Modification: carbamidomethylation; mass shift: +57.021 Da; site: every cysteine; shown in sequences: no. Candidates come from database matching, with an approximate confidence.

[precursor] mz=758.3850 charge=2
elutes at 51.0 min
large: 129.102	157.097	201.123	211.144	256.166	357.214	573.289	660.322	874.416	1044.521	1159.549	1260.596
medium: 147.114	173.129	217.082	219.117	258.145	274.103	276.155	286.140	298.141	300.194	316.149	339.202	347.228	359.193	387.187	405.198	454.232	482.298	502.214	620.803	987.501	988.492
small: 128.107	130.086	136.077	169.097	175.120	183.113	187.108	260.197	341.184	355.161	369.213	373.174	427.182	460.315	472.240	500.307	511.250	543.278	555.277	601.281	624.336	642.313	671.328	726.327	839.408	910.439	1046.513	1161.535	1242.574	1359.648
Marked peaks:
- y1, 147.114
- y2, 276.155
- y3, 405.198
- y5, 573.289
- y6, 660.322
- y8, 874.416
- y9, 987.501
- y10, 1044.521
- y11, 1159.549
- y12, 1260.596
- b2, 157.097
- b3, 256.166
- b4, 357.214
- b5, 472.240
- y1-NH3, 130.086
- y2-H2O, 258.145
- y3-H2O, 387.187
- y5-H2O, 555.277
- y6-H2O, 642.313
- y13-H2O²⁺, 671.328
- b4-H2O, 339.202
- b5-H2O, 454.232
- b6-H2O, 511.250
- b7-H2O, 624.336
- b9-NH3, 839.408
- a2, 129.102
- internal PA, 169.097
- internal VT-CO, 173.129
- internal VT-H2O, 183.113
- internal VS, 187.108
- internal VT, 201.123
- internal TN[+0.9840], 217.082
- internal TN[+0.9840]G, 274.103
- internal N[+0.9840]GL, 286.140
- internal PAE, 298.141
- internal VVT, 300.194
- internal VTN[+0.9840], 316.149
- internal VTN[+0.9840]G, 373.174
- internal PAEE, 427.182
Candidate: GVVTN[+0.9840]GLDVSPAEEK
Estimated confidence: 99%
Modified residues: deamidation on N5
Theoretical neutral mass: 1514.7464 Da
Precursor mass error: +6.0 ppm
Protein match: Neurofilament medium polypeptide (Nefm, P08553)
Residues: 760-774
Residues the ladder does not order: G1-V2, D8-V9, P11-A12

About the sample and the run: Source organism: Mus musculus. Sample details: material: brain tryptic digest; dose: 100 ng peptide injected. Proteins were proteolysed with trypsin. Spectra were acquired by HCD fragmentation; the instrument was Q Exactive.